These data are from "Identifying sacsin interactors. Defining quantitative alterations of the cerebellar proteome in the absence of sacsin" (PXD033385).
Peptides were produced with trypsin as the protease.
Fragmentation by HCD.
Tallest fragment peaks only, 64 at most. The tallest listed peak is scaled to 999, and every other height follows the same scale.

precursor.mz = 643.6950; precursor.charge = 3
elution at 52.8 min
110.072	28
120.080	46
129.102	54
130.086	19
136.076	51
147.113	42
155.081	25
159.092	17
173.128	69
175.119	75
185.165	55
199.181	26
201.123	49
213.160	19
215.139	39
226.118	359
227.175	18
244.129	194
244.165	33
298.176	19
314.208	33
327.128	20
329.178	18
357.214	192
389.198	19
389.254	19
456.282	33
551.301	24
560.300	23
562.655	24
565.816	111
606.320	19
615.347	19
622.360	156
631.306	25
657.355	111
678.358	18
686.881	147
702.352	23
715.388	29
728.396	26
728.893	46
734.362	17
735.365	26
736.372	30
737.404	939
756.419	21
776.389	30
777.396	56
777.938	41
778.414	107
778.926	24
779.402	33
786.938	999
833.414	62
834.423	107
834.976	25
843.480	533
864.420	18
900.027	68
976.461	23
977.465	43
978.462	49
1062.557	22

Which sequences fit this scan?
#1 (+43.01)-SLLVTELGSSRKPETLR (0.90)

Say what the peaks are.
* 175.119 = y1+ +R
* 389.254 = y3+ +TL
* 615.347 = y5+ +PE
* 565.816 = y10++
* 622.360 = y11++ +L
* 686.881 = y12++ +E
* 737.404 = y13++ +T
* 786.938 = y14++ +V
* 843.480 = y15++ +L
* 562.655 = y15+++
* 900.027 = y16++ +L
* 244.129 = b2+ +(+43.01)-SL
* 357.214 = b3+ +L
* 456.282 = b4+ +V
* 728.396 = y13-H2O++
* 728.893 = y13-NH3++
* 777.938 = y14-H2O++
* 226.118 = b2-H2O+
* 173.128 = internal VT-CO
* 185.165 = internal LV-CO
* 199.181 = internal LL-CO
* 201.123 = internal VT
* 213.160 = internal LV
* 215.139 = internal TL
* 227.175 = internal LL
* 314.208 = internal LVT